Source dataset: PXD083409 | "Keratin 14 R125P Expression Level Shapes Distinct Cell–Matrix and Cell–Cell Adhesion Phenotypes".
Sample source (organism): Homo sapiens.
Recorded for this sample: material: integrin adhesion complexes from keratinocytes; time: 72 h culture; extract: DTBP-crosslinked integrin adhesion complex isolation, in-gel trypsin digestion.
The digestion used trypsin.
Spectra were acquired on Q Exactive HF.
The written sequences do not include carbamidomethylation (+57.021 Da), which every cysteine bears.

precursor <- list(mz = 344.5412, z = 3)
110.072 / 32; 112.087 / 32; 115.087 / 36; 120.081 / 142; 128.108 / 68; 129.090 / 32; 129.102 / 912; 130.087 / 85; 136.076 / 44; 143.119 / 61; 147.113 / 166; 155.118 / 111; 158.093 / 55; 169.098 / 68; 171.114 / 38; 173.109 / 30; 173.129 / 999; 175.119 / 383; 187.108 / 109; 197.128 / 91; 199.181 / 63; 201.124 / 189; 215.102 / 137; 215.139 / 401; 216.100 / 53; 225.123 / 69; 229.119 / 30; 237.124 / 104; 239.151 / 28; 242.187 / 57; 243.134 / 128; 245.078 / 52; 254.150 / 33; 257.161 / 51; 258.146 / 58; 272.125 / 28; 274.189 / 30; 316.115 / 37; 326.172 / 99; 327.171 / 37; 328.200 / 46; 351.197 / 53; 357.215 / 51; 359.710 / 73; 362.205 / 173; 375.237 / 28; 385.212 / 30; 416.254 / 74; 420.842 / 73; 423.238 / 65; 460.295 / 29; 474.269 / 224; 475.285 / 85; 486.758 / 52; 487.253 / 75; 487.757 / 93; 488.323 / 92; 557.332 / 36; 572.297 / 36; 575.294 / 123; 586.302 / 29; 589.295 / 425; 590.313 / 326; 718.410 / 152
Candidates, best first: {"SLLKDISQK": 0.99}
Modified residues: none
Chemical formula: C45H82N12O15
Error: -0.5 ppm
From protein: Laminin subunit beta-1 (LAMB1, P07942)
Protein positions: 1770-1778
Precursor neutral mass: 1030.602 Da
Peaks accounted for:
110.072 / 32 = unassigned; 112.087 / 32 = unassigned; 115.087 / 36 = unassigned; 120.081 / 142 = unassigned; 128.108 / 68 = unassigned; 129.090 / 32 = unassigned; 129.102 / 912 = y1-H2O; 130.087 / 85 = y1-NH3; 136.076 / 44 = unassigned; 143.119 / 61 = unassigned; 147.113 / 166 = y1; 155.118 / 111 = unassigned; 158.093 / 55 = unassigned; 169.098 / 68 = unassigned; 171.114 / 38 = unassigned; 173.109 / 30 = unassigned; 173.129 / 999 = a2; 175.119 / 383 = unassigned; 187.108 / 109 = unassigned; 197.128 / 91 = unassigned; 199.181 / 63 = unassigned; 201.124 / 189 = b2; 215.102 / 137 = unassigned; 215.139 / 401 = unassigned; 216.100 / 53 = unassigned; 225.123 / 69 = unassigned; 229.119 / 30 = unassigned; 237.124 / 104 = unassigned; 239.151 / 28 = unassigned; 242.187 / 57 = unassigned; 243.134 / 128 = unassigned; 245.078 / 52 = unassigned; 254.150 / 33 = unassigned; 257.161 / 51 = y2-H2O; 258.146 / 58 = y2-NH3; 272.125 / 28 = unassigned; 274.189 / 30 = unassigned; 316.115 / 37 = unassigned; 326.172 / 99 = unassigned; 327.171 / 37 = unassigned; 328.200 / 46 = unassigned; 351.197 / 53 = y6-NH3++; 357.215 / 51 = internal LKD; 359.710 / 73 = y6++; 362.205 / 173 = y3; 375.237 / 28 = unassigned; 385.212 / 30 = unassigned; 416.254 / 74 = y7++; 420.842 / 73 = unassigned; 423.238 / 65 = unassigned; 460.295 / 29 = unassigned; 474.269 / 224 = unassigned; 475.285 / 85 = y4; 486.758 / 52 = unassigned; 487.253 / 75 = unassigned; 487.757 / 93 = unassigned; 488.323 / 92 = unassigned; 557.332 / 36 = b5; 572.297 / 36 = y5-H2O; 575.294 / 123 = unassigned; 586.302 / 29 = unassigned; 589.295 / 425 = unassigned; 590.313 / 326 = y5; 718.410 / 152 = y6